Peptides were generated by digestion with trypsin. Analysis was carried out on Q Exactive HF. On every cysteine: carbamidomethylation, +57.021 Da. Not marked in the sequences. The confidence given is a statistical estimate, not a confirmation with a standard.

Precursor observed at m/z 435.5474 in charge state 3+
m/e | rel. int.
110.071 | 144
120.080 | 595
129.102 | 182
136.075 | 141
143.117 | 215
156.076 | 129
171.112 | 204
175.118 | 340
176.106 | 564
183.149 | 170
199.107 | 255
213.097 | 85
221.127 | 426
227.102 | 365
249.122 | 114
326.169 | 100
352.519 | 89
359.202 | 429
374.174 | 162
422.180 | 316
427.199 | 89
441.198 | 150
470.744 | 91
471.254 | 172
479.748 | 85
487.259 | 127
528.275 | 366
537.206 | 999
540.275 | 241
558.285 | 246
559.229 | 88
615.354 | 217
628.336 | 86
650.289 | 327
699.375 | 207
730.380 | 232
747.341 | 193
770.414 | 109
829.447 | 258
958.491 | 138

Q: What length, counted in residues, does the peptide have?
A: The peptide is 12 residues long.

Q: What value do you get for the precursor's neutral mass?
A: Neutral mass: 1303.620 Da; formula: (m/z − 1.00728) × 3.

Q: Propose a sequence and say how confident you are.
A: DKGAVSPIDCSR, 0.99

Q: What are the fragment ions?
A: 537.21 y4, 227.10 b2-NH3, 175.12 y1, 650.29 y5, 422.18 y3, 558.29 b6, 540.28 b6-H2O, 747.34 y6, 471.25 b5, 374.17 y6²⁺, 326.17 int PID